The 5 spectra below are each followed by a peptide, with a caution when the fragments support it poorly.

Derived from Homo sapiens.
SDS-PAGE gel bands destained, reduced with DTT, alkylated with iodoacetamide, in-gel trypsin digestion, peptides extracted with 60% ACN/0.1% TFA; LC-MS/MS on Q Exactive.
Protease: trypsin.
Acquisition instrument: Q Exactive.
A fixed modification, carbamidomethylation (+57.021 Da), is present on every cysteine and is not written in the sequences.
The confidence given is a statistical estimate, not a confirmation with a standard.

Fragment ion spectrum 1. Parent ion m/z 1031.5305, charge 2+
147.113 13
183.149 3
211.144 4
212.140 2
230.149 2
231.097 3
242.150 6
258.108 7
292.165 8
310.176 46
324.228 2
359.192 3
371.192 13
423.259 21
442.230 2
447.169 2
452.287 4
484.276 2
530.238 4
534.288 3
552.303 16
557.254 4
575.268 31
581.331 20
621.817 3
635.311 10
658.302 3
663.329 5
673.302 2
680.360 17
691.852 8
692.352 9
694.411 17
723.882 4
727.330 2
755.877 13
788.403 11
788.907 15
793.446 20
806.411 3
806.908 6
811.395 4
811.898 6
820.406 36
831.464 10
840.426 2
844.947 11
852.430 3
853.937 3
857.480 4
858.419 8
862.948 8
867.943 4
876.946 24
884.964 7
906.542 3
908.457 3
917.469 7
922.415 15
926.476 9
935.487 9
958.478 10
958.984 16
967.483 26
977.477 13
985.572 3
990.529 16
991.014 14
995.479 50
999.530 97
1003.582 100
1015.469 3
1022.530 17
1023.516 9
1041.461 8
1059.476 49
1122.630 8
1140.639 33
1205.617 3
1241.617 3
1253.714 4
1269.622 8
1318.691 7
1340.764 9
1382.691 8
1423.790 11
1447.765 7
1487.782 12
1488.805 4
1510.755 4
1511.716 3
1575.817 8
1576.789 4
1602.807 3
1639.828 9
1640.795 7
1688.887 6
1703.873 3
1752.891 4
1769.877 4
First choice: KTETDM[+15.9949]SLHPLLQEIYK
Est. probability: 99%
Backbone bonds with an ion: 16 of 16
From protein: Peroxisome proliferator-activated receptor gamma (PPARG, P37231)
Organism: Homo sapiens
Neutral mass: 2061.046 Da
Order taken from the database: none
Annotated peaks: {"147.113": "y1", "183.149": "internal PL-CO", "211.144": "internal PL", "212.140": "b2-H2O", "230.149": "b2", "231.097": "internal TE", "242.150": "internal LQ", "258.108": "internal QE", "292.165": "y2-H2O", "310.176": "y2", "324.228": "internal PLL", "359.192": "b3", "371.192": "internal LQE", "423.259": "y3", "442.230": "b4-H2O", "447.169": "internal TETD", "452.287": "internal PLLQ", "484.276": "internal LLQE", "530.238": "b9++", "534.288": "y4-H2O", "552.303": "y4", "557.254": "b5-H2O", "575.268": "b5", "581.331": "internal PLLQE", "635.311": "b11++", "658.302": "b6-CH4SO", "663.329": "y5-NH3", "680.360": "y5", "691.852": "b12++", "692.352": "b12++ M+1", "694.411": "internal PLLQEI", "755.877": "b13++", "793.446": "y6", "811.395": "b14-H2O++", "811.898": "b14-NH3++", "820.406": "b14++", "852.430": "y14++", "858.419": "b8-CH4SO", "867.943": "b15-H2O++", "876.946": "b15++", "906.542": "y7", "908.457": "y15-NH3++", "922.415": "b8", "935.487": "y16-CH4SO++", "958.478": "b16++", "958.984": "b16++ M+1", "967.483": "y16++", "985.572": "y8-H2O", "995.479": "b9-CH4SO", "999.530": "prec-CH4SO++", "1003.582": "y8", "1022.530": "prec-H2O++", "1041.461": "b9-H2O", "1059.476": "b9", "1122.630": "y9-H2O", "1140.639": "y9", "1205.617": "b11-CH4SO", "1241.617": "a11", "1253.714": "y10", "1269.622": "b11", "1340.764": "y11", "1382.691": "b12", "1423.790": "y12-CH4SO", "1487.782": "y12", "1510.755": "b13", "1602.807": "y13", "1688.887": "b15-CH4SO", "1703.873": "y14", "1752.891": "b15"}

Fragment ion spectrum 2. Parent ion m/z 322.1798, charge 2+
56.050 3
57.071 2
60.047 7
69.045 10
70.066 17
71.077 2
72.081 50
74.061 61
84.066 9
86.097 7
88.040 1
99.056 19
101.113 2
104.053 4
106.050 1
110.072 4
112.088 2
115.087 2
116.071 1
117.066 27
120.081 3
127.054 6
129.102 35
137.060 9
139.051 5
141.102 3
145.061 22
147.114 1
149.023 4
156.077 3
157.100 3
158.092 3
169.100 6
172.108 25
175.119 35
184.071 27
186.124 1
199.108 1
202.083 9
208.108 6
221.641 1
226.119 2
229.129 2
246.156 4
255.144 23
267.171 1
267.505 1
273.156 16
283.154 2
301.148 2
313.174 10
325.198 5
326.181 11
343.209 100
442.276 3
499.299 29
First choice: GSGVPAR
Est. probability: 95%
Backbone bonds with an ion: 5 of 6
Neutral mass: 642.345 Da
Order taken from the database: G1-S2
Annotated peaks: {"70.066": "P immonium", "72.081": "V immonium", "112.088": "R-NH3 immonium", "117.066": "a2", "145.061": "b2", "158.092": "y1-NH3", "175.119": "y1", "184.071": "b3-H2O", "202.083": "b3", "221.641": "y4++", "229.129": "y2-NH3", "246.156": "y2", "273.156": "a4", "301.148": "b4", "313.174": "prec-H2O++", "325.198": "y3-H2O", "326.181": "y3-NH3", "343.209": "y3", "442.276": "y4", "499.299": "y5"}

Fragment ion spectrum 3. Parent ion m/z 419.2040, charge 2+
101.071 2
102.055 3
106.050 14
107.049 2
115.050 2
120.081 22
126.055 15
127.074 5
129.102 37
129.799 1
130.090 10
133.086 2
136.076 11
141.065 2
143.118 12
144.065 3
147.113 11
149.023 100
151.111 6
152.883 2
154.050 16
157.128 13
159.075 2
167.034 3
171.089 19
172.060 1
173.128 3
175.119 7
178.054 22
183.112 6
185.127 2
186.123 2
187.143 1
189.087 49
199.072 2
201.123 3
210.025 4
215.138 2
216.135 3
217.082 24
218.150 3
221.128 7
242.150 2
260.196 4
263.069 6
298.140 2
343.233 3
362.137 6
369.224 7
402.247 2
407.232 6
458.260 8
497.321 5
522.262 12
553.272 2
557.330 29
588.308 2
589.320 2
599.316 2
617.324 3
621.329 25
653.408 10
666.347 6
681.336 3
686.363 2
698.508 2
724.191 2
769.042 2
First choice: SEVDM[+15.9949]LK
Est. probability: 85%
Backbone bonds with an ion: 5 of 6
Neutral mass: 836.393 Da
Order taken from the database: S1-E2
Annotated peaks: {"102.055": "E immonium", "129.102": "y1-H2O", "147.113": "y1", "189.087": "a2", "199.072": "b2-H2O", "217.082": "b2", "260.196": "y2", "298.140": "b3-H2O", "343.233": "y3-CH4SO", "362.137": "internal VDM[+15.9949]", "407.232": "y3", "458.260": "y4-CH4SO", "522.262": "y4", "557.330": "y5-CH4SO", "621.329": "y5"}

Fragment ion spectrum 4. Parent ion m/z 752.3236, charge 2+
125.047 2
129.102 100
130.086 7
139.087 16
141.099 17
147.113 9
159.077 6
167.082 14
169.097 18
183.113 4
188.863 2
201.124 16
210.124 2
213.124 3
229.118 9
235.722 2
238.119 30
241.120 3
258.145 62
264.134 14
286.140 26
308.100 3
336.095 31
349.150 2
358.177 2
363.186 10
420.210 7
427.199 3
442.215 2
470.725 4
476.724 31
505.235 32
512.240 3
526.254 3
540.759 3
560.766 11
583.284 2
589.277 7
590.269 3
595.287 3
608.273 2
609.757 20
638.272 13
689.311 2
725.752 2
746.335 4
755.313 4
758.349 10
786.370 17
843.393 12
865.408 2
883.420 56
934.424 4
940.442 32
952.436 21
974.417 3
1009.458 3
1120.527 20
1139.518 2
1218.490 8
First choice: unassigned
Neutral mass: 1502.633 Da

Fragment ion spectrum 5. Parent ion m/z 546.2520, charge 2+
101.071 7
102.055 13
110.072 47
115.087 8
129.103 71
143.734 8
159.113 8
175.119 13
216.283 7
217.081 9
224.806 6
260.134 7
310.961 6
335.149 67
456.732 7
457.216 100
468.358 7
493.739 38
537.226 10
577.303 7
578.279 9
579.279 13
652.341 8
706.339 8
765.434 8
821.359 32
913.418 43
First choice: no reliable match
Neutral mass: 1090.489 Da